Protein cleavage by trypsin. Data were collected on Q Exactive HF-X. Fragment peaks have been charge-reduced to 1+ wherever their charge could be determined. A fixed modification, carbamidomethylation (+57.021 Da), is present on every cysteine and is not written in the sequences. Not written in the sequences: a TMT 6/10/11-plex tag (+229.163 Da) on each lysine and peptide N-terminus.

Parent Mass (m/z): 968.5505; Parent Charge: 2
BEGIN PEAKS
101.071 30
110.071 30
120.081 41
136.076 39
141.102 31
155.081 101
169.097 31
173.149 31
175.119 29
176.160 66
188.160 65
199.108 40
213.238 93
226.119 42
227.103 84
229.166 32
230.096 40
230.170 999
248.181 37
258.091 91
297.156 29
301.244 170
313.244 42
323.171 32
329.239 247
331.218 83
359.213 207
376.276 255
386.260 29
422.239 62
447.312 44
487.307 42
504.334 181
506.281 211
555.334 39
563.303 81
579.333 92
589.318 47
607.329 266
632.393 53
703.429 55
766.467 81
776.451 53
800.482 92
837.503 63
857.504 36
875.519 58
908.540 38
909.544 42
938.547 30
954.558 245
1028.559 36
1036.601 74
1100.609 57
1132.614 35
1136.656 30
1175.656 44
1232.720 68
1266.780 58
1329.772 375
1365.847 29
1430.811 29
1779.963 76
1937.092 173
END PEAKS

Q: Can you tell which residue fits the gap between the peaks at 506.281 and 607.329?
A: Observed 101.048, residue mass 101.048, matched to threonine (T).

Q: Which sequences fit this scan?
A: EFTPPVQAAYQKV, very high, 99%

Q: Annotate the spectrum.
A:
ion	m/z
y(4)	766.467
y(5)	837.503
y(6)	908.540
y(7)	1036.601
y(9)	1232.720
y(10)	1329.772
y(11)	1430.811
b(1)	359.213
b(2)	506.281
b(3)	607.329
b(7)	1028.559
b(3)-18	589.318
a(1)	331.218
a(3)	579.333
int. PPVQ	422.239
imm. Q	101.071
imm. F	120.081
imm. Y	136.076
tag ion	230.170
y(6) iso1	909.544

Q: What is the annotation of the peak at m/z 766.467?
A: m/z 766.467, ion y(4), the last 4 residues (YQKV), charge 1+.

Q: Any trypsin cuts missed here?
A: Cleavage did not occur after K12; the total is 1.